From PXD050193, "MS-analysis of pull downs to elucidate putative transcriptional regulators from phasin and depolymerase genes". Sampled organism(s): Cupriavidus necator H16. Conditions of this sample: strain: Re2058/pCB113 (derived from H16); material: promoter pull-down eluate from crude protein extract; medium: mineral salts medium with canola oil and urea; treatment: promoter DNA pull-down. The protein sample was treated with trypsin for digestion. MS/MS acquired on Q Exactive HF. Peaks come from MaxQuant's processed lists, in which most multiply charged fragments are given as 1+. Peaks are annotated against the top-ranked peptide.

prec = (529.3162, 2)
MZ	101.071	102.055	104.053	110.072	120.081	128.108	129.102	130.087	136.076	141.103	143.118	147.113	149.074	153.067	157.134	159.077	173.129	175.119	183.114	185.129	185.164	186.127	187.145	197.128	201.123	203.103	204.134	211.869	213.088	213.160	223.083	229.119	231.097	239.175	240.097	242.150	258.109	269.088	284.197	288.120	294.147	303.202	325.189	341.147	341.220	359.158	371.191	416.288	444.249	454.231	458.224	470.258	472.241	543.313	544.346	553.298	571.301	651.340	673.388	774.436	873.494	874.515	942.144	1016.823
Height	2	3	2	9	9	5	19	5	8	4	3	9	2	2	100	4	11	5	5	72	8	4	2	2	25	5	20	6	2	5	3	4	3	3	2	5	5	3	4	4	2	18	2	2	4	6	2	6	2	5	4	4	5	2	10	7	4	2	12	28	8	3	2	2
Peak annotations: immonium E at 102.055, y1-H2O at 129.102, y1-NH3 at 130.087, y1 at 147.113, a2 at 157.134, internal-VT-CO at 173.129, internal-VT-H2O at 183.114, b2 at 185.129, internal-LV-CO at 185.164, internal-VT at 201.123, internal-TE-CO at 203.103, y2 at 204.134, internal-TE-H2O at 213.088, internal-LV at 213.160, internal-TE at 231.097, internal-EGA-H2O at 240.097, internal-GAL at 242.150, internal-EGA at 258.109, b3 at 284.197, internal-TEG at 288.120, y3 at 303.202, internal-GALV at 341.220, internal-TEGA at 359.158, internal-EGAL at 371.191, y4 at 416.288, y6 at 544.346, b6-H2O at 553.298, y7 at 673.388, y8 at 774.436
Candidate: ALVTEGALVGK (prob. 99%)
Modifications: none
Formula: C47H84N12O15
Theoretical neutral mass: 1056.6179 Da
Precursor mass error: -0.1 ppm
Share of listed intensity explained: 76%
Order taken from the database: A1-L2, G6-A7